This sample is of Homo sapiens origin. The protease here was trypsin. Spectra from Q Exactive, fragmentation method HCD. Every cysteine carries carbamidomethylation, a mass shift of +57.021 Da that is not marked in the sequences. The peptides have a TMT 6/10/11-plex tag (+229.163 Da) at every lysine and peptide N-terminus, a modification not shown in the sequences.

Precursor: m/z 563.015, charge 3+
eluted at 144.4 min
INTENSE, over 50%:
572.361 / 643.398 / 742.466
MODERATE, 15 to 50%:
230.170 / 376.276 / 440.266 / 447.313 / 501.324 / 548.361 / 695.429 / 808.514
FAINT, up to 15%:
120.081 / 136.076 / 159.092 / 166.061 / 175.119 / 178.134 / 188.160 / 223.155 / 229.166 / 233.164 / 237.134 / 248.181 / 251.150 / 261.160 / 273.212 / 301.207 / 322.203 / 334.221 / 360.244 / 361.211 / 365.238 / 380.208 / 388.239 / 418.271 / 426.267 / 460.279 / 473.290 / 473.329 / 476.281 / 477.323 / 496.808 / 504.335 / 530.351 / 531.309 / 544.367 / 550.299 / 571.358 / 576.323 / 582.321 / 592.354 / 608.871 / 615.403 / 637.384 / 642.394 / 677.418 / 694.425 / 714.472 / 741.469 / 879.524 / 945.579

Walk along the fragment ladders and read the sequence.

In neutral form, the 3+ precursor at m/z 563.015 has a mass of 1686.023 Da.

y series, read from the C-terminus, beginning at water plus a proton (19.018):
y1 376.276: +357.258 = K(+229.16)
y2 447.313: +71.037 = A
y3 548.361: +101.048 = T
y4 695.429: +147.068 = F
y5 808.514: +113.085 = L/I
y6 945.579: +137.065 = H
The gap from the last y ion to the whole peptide (MH+) is 741.45, which corresponds to a gap that this step does not resolve

b ladder (N-terminus first), start = proton (1.007):
b1 301.207: +300.200 = A with the terminal +229.16
b2 388.239: +87.032 = S
b3 501.324: +113.085 = L/I
b4 572.361: +71.037 = A
b5 643.398: +71.037 = A
b6 742.466: +99.068 = V
b7 879.524: +137.058 = H

ASLAAVHLFTAK matches; calculated mass 1686.023 Da. The mass differences alone cannot distinguish L from I.

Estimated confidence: 99%
Peak labels: 120.081 imm. F; 223.155 int(HL-28); 230.170 cleaved tag; 233.164 int(LF-28); 237.134 int(VH); 251.150 int(HL); 261.160 int(LF); 273.212 a1; 301.207 b1; 360.244 a2; 376.276 y1; 388.239 b2; 440.266 b7(2+); 447.313 y2; 473.290 y6(2+); 473.329 a3; 496.808 b8(2+); 501.324 b3; 530.351 y3-18; 544.367 a4; 548.361 y3; 572.361 b4; 615.403 a5; 643.398 b5; 677.418 y4-18; 695.429 y4; 714.472 a6; 742.466 b6; 808.514 y5; 879.524 b7; 945.579 y6